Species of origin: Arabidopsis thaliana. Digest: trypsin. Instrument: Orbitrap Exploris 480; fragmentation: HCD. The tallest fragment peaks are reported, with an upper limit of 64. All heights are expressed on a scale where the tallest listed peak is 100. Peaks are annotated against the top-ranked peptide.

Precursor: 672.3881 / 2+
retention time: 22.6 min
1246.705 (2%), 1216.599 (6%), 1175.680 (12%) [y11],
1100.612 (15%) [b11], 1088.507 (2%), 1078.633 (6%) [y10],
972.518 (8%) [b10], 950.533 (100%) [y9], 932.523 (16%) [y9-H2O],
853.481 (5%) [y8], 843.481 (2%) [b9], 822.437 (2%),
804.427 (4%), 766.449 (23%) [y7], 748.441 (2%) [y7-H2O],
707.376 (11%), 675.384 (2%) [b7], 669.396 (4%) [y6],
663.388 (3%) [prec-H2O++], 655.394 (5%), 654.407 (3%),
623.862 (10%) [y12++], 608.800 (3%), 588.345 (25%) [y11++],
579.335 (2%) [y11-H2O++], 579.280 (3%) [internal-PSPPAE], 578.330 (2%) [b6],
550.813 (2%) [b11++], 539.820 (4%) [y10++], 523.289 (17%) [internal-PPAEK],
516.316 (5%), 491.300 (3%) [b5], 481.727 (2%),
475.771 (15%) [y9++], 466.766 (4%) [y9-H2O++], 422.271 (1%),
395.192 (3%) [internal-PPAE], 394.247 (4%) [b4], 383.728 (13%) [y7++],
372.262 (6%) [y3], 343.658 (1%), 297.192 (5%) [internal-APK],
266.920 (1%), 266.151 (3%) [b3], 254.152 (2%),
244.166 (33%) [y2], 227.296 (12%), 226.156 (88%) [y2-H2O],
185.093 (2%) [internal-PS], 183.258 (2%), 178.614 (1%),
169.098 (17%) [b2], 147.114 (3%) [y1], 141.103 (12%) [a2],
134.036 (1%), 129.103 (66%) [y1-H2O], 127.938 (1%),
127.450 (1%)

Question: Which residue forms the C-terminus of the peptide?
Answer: That is lysine (K).

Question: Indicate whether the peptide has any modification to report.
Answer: No.

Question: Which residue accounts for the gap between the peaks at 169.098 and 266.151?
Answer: The spacing of 97.053 matches proline (P), whose residue mass is 97.053.

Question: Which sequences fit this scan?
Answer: PAPKPSPPAEKPK
Posterior probability: 99%